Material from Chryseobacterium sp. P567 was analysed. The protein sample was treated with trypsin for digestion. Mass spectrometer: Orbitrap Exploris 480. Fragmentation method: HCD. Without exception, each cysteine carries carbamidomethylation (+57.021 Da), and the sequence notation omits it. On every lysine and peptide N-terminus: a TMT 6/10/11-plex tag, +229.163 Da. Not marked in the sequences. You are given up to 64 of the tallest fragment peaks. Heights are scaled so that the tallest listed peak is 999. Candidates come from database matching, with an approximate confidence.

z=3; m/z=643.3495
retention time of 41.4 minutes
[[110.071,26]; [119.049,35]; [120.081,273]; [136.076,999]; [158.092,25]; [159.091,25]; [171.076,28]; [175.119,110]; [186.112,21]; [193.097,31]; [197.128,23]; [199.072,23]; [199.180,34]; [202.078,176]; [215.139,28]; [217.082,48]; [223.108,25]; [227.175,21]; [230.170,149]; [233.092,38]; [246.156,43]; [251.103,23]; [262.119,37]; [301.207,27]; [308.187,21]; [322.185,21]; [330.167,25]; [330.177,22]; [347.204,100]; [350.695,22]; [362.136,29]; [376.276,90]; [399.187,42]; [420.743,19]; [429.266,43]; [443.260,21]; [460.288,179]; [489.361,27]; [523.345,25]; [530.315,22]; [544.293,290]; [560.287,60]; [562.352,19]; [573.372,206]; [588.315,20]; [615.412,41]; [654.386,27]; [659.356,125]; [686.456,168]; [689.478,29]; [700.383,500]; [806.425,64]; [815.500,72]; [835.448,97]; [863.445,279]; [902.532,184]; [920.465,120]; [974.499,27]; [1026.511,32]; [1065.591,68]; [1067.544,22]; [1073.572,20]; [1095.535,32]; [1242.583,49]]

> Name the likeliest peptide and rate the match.
AQDVGYYSELILTAR
Probability: 0.99

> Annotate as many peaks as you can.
{"imm Y": 136.076, "b5": 700.383, "b3": 544.293, "b6": 863.445, "y5": 573.372, "y8": 902.532, "y4": 460.288, "y6": 686.456, "whole tag": 230.170, "y1": 175.119, "y3": 347.204, "a6": 835.448, "y7": 815.500, "y9": 1065.591, "b9": 1242.583, "internal-SE": 217.082, "y2": 246.156, "b2": 429.266, "internal-YS-H2O": 233.092, "internal-LI-CO": 199.180, "b8-H2O": 1095.535, "b7": 1026.511, "internal-LT": 215.139, "b1": 301.207, "internal-SEL": 330.167, "internal-YS-CO": 223.108, "y1-NH3": 158.092, "internal-YS": 251.103, "internal-SE-H2O": 199.072, "internal-LT-H2O": 197.128, "y3-NH3": 330.177, "y4-NH3": 443.260, "internal-LI": 227.175}

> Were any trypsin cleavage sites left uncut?
The peptide contains none.

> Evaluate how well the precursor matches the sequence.
Using the theoretical m/z of 643.3491, one obtains an error of +0.7 ppm.